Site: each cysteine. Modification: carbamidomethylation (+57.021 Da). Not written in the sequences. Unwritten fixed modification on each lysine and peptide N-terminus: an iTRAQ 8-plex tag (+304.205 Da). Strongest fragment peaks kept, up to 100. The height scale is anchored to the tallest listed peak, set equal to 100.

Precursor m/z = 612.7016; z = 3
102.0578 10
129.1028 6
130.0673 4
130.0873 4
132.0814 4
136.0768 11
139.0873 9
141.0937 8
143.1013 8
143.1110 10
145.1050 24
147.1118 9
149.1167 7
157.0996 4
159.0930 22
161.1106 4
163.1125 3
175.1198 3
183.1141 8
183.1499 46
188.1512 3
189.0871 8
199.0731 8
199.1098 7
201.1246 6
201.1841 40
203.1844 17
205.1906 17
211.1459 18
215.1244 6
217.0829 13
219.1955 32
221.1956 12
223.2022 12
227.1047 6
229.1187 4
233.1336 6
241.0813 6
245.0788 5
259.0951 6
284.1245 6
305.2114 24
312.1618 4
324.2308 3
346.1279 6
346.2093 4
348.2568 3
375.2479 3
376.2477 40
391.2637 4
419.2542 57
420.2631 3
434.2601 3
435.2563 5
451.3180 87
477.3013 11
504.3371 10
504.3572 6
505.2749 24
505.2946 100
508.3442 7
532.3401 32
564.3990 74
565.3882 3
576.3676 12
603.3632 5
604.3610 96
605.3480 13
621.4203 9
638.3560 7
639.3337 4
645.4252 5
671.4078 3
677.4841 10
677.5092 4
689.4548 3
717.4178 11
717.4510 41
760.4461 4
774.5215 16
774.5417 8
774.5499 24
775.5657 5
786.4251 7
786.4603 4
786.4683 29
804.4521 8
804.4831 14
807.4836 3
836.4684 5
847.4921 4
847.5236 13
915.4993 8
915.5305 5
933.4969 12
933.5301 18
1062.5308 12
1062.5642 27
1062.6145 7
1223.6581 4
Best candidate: AEVLSEEPILK
Posterior probability: 0.99
Competing matches: none close
Modifications: only the fixed ones; Chemical formula: C69[13C]14H142N18[15N]2O25; Error: -1.9 ppm; Matched intensity: 53%; Bonds covered: 10 of 10; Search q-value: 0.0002; Neutral mass: 1835.083 Da; Stretches of unproven order: none
Assignments: 451.3180 y1 | 564.3990 y2 | 677.4841 y3 | 774.5417 y4 | 376.2477 b1 | 505.2946 b2 | 604.3610 b3 | 717.4510 b4 | 804.4831 b5 | 933.5301 b6 | 1062.5642 b7 | 786.4683 b5-H2O | 915.4993 b6-H2O | 348.2568 a1 | 477.3013 a2 | 576.3676 a3 | 689.4548 a4 | 183.1141 internal LS-H2O | 183.1499 internal PI-CO | 189.0871 internal SE-CO | 199.0731 internal SE-H2O | 199.1098 internal EP-CO | 201.1246 internal LS | 211.1459 internal PI | 217.0829 internal SE | 227.1047 internal EP | 229.1187 internal EV | 241.0813 internal EE-H2O | 259.0951 internal EE | 324.2308 internal PIL | 346.1279 internal SEE | 305.2114 tag ion

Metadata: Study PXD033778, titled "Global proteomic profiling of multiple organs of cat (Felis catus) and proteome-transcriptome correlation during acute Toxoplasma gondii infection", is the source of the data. The origin of the sample is Felis catus. Recorded for this sample: time: 7 days post-infection. Protease: trypsin. Spectra were acquired on TripleTOF 5600.